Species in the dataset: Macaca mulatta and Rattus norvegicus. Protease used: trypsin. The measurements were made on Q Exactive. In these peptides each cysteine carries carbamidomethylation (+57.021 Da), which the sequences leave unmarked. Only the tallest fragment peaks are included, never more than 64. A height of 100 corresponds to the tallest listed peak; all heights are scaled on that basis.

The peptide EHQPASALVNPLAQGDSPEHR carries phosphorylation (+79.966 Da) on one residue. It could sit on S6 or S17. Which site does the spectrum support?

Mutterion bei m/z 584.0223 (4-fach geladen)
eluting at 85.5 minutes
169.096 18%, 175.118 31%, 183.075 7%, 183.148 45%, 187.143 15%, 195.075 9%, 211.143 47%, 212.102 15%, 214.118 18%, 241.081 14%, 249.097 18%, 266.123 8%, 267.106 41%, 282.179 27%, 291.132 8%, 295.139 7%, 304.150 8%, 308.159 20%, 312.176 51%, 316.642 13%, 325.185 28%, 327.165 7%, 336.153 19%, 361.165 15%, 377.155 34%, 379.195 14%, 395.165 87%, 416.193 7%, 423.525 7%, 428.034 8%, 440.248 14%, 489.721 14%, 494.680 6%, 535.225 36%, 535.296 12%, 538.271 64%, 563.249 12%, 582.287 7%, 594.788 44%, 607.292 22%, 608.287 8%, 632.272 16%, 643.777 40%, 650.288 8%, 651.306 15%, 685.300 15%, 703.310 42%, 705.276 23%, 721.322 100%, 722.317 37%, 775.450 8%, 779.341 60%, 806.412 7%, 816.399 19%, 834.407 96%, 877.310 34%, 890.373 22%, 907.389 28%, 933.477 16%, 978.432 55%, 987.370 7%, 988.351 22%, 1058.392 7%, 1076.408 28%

The fragment evidence, y(11) 2+ at 643.777, b(7) at 721.322 and b(8) at 834.407, agrees with S17 but not with S6. S17 is the site: EHQPASALVNPLAQGDS(ph)PEHR.

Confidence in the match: high, 99%
Matched peaks: 169.096 PA internal, 175.118 y(1), 183.148 PL-CO internal, 211.143 PL internal, 212.102 NP internal, 214.118 VN internal, 249.097 b(2)-H2O, 266.123 HQ internal, 267.106 b(2), 282.179 PLA internal, 304.150 y(5)-H3PO4 2+, 312.176 y(2), 316.642 b(6)-H2O 2+, 325.185 NPL internal, 327.165 PASA internal, 361.165 b(7) 2+, 377.155 b(3)-H2O, 395.165 b(3), 440.248 PASAL internal, 489.721 y(9)-H3PO4 2+, 494.680 y(8)-NH3 2+, 538.271 y(4), 563.249 b(5), 582.287 PLAQGD internal, 594.788 y(11)-H3PO4 2+, 607.292 y(5)-H3PO4, 632.272 b(6)-H2O, 643.777 y(11) 2+, 650.288 b(6), 703.310 b(7)-H2O, 705.276 y(5), 721.322 b(7), 722.317 y(6)-H3PO4, 779.341 y(7)-H3PO4, 806.412 a(8), 816.399 b(8)-H2O, 834.407 b(8), 877.310 y(7), 907.389 y(8)-H3PO4, 933.477 b(9), 978.432 y(9)-H3PO4, 987.370 y(8)-H2O, 988.351 y(8)-NH3, 1058.392 y(9)-H2O, 1076.408 y(9)